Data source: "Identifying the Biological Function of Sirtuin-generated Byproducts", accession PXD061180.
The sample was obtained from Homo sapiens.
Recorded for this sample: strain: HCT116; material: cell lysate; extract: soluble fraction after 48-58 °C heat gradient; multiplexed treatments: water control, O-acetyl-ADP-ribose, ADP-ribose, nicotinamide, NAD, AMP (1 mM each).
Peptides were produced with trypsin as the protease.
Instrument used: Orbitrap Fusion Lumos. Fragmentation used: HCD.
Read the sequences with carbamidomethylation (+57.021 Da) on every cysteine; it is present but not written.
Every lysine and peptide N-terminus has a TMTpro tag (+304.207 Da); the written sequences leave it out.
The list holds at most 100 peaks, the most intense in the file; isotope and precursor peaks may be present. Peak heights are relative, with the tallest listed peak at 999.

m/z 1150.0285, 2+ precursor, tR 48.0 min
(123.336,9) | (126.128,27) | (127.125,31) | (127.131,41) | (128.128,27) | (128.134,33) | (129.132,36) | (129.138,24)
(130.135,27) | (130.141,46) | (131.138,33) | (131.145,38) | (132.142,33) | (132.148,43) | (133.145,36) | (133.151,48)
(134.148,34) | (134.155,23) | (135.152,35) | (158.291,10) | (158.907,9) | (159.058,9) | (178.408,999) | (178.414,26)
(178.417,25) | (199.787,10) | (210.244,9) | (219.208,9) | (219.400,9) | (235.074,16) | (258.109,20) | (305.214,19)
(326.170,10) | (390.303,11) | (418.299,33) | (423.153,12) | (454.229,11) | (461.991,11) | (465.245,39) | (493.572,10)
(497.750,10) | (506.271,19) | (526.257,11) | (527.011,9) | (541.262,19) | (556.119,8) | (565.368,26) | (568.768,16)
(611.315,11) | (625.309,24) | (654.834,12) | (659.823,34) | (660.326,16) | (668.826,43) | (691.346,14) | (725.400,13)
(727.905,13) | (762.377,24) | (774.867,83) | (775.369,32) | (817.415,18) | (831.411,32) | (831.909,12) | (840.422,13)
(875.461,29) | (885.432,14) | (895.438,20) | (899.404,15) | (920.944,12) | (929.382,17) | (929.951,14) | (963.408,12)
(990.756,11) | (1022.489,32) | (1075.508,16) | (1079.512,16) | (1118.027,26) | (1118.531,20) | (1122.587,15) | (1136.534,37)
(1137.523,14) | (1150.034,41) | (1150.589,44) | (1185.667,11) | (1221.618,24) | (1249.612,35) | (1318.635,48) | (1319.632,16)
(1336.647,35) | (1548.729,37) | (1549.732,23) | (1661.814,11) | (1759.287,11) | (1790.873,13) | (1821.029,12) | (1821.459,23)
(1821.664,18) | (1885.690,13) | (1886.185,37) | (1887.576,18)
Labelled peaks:
m/z 423.153: y3
m/z 963.408: y8
m/z 418.299: b1
m/z 565.368: b2
m/z 725.400: b3
m/z 885.432: b4
m/z 1022.489: b5
m/z 1079.512: b6
m/z 1136.534: b7
m/z 1249.612: b8
m/z 625.309: b8 2+
m/z 1336.647: b9
m/z 668.826: b9 2+
m/z 1548.729: b11
m/z 774.867: b11 2+
m/z 1661.814: b12
m/z 831.411: b12 2+
m/z 895.438: b13 2+
m/z 258.109: y2-H2O
m/z 1318.635: b9-H2O
m/z 659.823: b9-H2O 2+
m/z 929.951: b14-H2O 2+
m/z 390.303: a1
m/z 1221.618: a8
m/z 1118.027: precursor-CH4SO 2+
m/z 1150.034: precursor 2+
m/z 326.170: int(PDL)
m/z 454.229: int(PDLQ)
m/z 541.262: int(PDLQS)
m/z 305.214: tag ion
m/z 126.128: reporter
m/z 127.125: reporter
m/z 127.131: reporter
m/z 128.128: reporter
m/z 128.134: reporter
m/z 129.132: reporter
m/z 129.138: reporter
m/z 130.135: reporter
m/z 130.141: reporter
m/z 131.138: reporter
m/z 131.145: reporter
m/z 132.142: reporter
m/z 132.148: reporter
m/z 133.145: reporter
m/z 133.151: reporter
m/z 134.148: reporter
m/z 134.155: reporter
m/z 135.152: reporter
m/z 660.326: b9-H2O 2+ isotope
m/z 775.369: b11 2+ isotope
m/z 831.909: b12 2+ isotope
m/z 1118.531: precursor-CH4SO 2+ isotope
m/z 1319.632: b9-H2O isotope
m/z 1549.732: b11 isotope
Proposed peptide: IFCCHGGLSPDLQSM[+15.9949]EQ
Reliability: 0.99
Molecular formula: C90[13C]7H152N24[15N]2O32S3
Calculated mass: 2298.0404 Da
Precursor mass error: +0.9 ppm
Matched intensity: 47%
Bond coverage: 13 of 16
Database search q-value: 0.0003